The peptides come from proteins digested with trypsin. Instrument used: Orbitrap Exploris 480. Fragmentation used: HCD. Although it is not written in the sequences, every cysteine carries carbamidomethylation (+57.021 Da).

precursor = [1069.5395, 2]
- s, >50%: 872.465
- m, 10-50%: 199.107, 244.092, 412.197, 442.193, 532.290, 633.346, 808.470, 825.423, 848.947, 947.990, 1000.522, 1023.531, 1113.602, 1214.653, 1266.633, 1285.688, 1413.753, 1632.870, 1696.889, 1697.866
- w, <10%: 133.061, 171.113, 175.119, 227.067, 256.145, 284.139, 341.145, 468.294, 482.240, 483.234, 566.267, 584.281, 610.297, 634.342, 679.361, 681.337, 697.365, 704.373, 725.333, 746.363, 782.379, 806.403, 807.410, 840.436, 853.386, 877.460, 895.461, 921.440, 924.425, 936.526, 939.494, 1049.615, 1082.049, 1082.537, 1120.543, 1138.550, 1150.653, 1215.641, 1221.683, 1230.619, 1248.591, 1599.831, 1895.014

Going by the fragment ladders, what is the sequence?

The uncharged mass of the precursor at m/z 1069.5395 (2+) is 2137.064 Da.

y fragments, read from the C-terminus, starting with one water and one proton (19.018):
y1 175.119: +156.101 = R
y? 532.290: +357.171 = a gap, left open
y? 633.346: +101.056 = T
y? 704.373: +71.027 = A
y? 872.465: +168.092 = a mass that would fit A + P
y? 1000.522: +128.057 = Q
y? 1113.602: +113.080 = L/I
y? 1214.653: +101.051 = T
y? 1285.688: +71.035 = A
y? 1413.753: +128.065 = Q
y? 1599.831: +186.078 = W
y? 1696.889: +97.058 = P
Remainder from the last y ion to MH+: 441.18 = a gap, left open

b ladder from the N-terminus, baseline proton = 1.007:
b2 244.092: +243.085 = a mass that would fit D + Q, or E + N, or G + W
b3 341.145: +97.053 = P
b4 442.193: +101.048 = T
b6 725.333: +283.140 = a mass that would fit P + W
b7 853.386: +128.053 = Q
b8 924.425: +71.039 = A
b10 1138.550: +214.125 = a mass that would fit L/I + T

These singly charged ions give only part of the sequence: <243.085>PTPWQATLQ<168.092>AT<357.171>R. L stands for leucine or isoleucine, which have the same mass.

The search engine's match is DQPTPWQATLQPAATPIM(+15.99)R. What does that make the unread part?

243.085: DQ, 243.086 by calculation
168.092: PA, 168.090 by calculation
357.171: PIM(+15.99), 357.172 by calculation
Whole peptide: calculated 2137.063 Da, measured 2137.064.

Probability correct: 0.99
Peak labels: internal PT-CO = 171.113; y1+ = 175.119; internal PT = 199.107; b2-NH3+ = 227.067; b2+ = 244.092; internal PW-CO = 256.145; internal PW = 284.139; b3+ = 341.145; internal PWQ = 412.197; b4+ = 442.193; y4-CH4SO+ = 468.294; internal PTPW = 482.240; internal PWQA = 483.234; y4+ = 532.290; internal PWQAT = 584.281; internal PTPWQ = 610.297; y5+ = 633.346; y12-H2O++ = 634.342; internal PTPWQA = 681.337; internal PWQATL = 697.365; y6+ = 704.373; b6+ = 725.333; y8-CH4SO+ = 808.470; y15-NH3++ = 840.436; y15++ = 848.947; b7+ = 853.386; y8+ = 872.465; b8+ = 924.425; y9-CH4SO+ = 936.526; y17-NH3++ = 939.494; y17++ = 947.990; y9+ = 1000.522; y10-CH4SO+ = 1049.615; y10+ = 1113.602; b10-H2O+ = 1120.543; b10+ = 1138.550; y11-CH4SO+ = 1150.653; y11+ = 1214.653; b11-H2O+ = 1248.591; y12+ = 1285.688; y13+ = 1413.753; y14+ = 1599.831; y15+ = 1696.889